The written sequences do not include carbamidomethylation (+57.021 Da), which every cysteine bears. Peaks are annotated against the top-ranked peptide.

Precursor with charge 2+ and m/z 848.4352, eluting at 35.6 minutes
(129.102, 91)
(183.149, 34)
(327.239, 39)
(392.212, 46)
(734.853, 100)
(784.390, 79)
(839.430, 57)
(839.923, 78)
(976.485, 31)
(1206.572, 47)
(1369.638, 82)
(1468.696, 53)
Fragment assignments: 392.212 (y4+); 976.485 (y10+); 1206.572 (y12+ +TE); 1369.638 (y13+ +Y); 1468.696 (y14+ +V); 734.853 (y14++); 784.390 (y15++ +V); 327.239 (b3+ +KVV); 129.102 (y1-H2O+); 839.430 (p-H2O++); 839.923 (p-NH3++)
Top hit: KVVYTENAARGDTSGK
Estimated probability: 90%
Also possible: -
Chemical formula: C71H118N22O26
Explained intensity: 95%
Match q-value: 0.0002
Residues whose order the peaks leave open: T5-E6, N7-D12, T13-K16

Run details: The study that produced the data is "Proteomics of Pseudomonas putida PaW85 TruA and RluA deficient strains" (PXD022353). The material is from Pseudomonas putida KT2440. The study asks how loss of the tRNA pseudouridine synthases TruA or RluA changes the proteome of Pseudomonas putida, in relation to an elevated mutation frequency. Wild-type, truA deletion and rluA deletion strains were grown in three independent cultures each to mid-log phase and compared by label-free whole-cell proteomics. Conditions of this sample: strain: PaW85 (KT2440 isogenic); material: whole cells; genotype: truA deletion; medium: M9 glucose + casamino acids; time: mid-log phase. The digestion used trypsin. The data come from LTQ Orbitrap XL.